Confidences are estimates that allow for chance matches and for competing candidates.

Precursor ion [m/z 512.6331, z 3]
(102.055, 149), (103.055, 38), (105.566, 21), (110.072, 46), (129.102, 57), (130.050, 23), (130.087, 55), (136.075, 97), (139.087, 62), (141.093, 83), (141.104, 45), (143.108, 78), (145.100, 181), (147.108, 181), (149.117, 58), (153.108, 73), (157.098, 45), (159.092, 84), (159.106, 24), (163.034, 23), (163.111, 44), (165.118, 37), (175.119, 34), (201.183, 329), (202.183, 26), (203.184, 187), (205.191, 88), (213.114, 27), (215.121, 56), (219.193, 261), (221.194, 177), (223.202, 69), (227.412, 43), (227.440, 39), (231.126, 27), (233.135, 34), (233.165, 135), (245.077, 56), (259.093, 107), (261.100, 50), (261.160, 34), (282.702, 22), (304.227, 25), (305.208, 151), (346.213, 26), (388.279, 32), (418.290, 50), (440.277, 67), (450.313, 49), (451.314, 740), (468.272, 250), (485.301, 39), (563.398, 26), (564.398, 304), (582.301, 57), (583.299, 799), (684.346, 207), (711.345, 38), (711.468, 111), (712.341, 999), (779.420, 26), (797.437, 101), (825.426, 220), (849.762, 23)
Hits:
- [iTRAQ8plex]-YDEIFLK[iTRAQ8plex], 98%
Elemental formula: C59[13C]14H114N14[15N]2O19
Calculated mass: 1534.8857 Da
Explained intensity: 57%
Precursor neutral mass: 1534.877 Da
Order taken from the database: none
Interpreted peaks:
| m/z | ion |
|---|---|
| 102.055 | imm. E |
| 136.075 | imm. Y |
| 233.165 | internal IF-CO |
| 245.077 | internal DE |
| 261.160 | internal IF |
| 282.702 | y2++ |
| 305.208 | cleaved tag |
| 440.277 | a1 |
| 451.314 | y1 |
| 468.272 | b1 |
| 564.398 | y2 |
| 583.299 | b2 |
| 684.346 | a3 |
| 711.468 | y3 |
| 712.341 | b3 |
| 825.426 | b4 |

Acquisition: Derived from Capra hircus. The sample: strain: Anhui white goat; material: ovary; itraq mix: prepubertal and pubertal ovaries. The enzyme used for digestion was trypsin. Spectra from Q Exactive HF.